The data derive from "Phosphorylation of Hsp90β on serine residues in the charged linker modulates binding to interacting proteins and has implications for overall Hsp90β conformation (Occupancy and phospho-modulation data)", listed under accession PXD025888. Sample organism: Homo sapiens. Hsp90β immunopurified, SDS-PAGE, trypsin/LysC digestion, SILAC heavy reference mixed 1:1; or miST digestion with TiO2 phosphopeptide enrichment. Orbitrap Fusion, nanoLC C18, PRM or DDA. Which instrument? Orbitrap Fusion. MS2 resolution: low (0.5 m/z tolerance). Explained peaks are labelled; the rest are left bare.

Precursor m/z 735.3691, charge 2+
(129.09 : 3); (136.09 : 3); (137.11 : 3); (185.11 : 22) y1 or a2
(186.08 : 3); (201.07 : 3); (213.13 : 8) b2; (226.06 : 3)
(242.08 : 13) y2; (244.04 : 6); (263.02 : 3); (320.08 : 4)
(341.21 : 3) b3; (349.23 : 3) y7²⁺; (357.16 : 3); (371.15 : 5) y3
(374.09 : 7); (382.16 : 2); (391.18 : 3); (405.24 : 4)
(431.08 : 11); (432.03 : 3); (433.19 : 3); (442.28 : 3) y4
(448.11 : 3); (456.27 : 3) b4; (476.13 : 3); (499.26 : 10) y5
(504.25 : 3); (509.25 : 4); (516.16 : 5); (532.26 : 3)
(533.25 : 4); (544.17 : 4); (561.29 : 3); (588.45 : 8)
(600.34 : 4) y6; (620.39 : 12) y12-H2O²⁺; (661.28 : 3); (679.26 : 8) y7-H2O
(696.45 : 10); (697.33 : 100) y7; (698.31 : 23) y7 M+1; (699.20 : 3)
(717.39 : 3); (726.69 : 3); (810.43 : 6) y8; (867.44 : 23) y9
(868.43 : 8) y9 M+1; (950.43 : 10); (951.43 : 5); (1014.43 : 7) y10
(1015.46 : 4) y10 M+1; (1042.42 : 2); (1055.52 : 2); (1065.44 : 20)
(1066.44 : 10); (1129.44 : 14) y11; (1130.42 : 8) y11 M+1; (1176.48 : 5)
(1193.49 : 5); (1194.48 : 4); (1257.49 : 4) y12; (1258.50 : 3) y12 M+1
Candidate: VLQDM[Oxidation]GLPTGAEGR[Label:13C(6)15N(4)], almost certain
Mods: oxidation on M5 and a heavy SILAC label on R14; Theoretical neutral mass: 1468.7219 Da; Bond coverage: 11 of 13; Observed mass: 1468.724 Da; Order not shown by the fragments: V1-L2, G13-R14